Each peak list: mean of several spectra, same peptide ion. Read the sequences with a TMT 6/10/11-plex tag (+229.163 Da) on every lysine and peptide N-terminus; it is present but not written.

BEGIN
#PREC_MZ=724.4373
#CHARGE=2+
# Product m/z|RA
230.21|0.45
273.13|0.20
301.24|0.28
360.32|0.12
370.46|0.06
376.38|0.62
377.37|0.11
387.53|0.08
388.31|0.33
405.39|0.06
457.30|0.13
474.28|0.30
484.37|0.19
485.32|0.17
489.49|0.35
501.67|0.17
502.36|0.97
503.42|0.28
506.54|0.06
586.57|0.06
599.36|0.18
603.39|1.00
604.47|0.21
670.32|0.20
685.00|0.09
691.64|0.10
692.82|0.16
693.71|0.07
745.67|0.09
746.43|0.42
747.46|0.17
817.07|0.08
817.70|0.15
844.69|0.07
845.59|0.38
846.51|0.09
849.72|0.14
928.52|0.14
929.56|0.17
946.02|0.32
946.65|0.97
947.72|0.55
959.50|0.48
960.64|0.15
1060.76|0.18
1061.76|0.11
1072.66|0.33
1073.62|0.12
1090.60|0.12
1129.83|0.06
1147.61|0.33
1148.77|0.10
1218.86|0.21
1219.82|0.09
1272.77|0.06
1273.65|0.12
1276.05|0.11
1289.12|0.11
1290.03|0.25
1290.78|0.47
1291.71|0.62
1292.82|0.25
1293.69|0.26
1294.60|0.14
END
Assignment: ASNPFVNLK
Reliability: 0.99
Elemental formula: C61[13C]8H112N14[15N]2O17; Monoisotopic mass: 1446.8600 Da; Intensity explained: 64%; Backbone bonds with an ion: 8 of 8; Protein match: Probable UDP-arabinopyranose mutase 1 (UPTG, P80607); Organism: Zea mays
Annotated peaks: 376.38 [y1]; 489.49 [y2]; 603.39 [y3]; 849.72 [y5]; 946.65 [y6]; 1060.76 [y7]; 1147.61 [y8]; 301.24 [b1]; 388.31 [b2]; 502.36 [b3]; 599.36 [b4]; 746.43 [b5]; 845.59 [b6]; 959.50 [b7]; 1072.66 [b8]; 586.57 [y3-NH3]; 1129.83 [y8-H2O]; 370.46 [b2-H2O]; 484.37 [b3-H2O]; 273.13 [a1]; 360.32 [a2]; 474.28 [a3]; 377.37 [y1 iso1]; 503.42 [b3 iso1]; 604.47 [y3 iso1]; 747.46 [b5 iso1]; 846.51 [b6 iso1]; 947.72 [y6 iso1]; 960.64 [b7 iso1]; 1061.76 [y7 iso1]; 1073.62 [b8 iso1]; 1148.77 [y8 iso1]

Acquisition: organism=Zea mays. Fragmentation method: CID. Fragment tolerance: 0.5 m/z.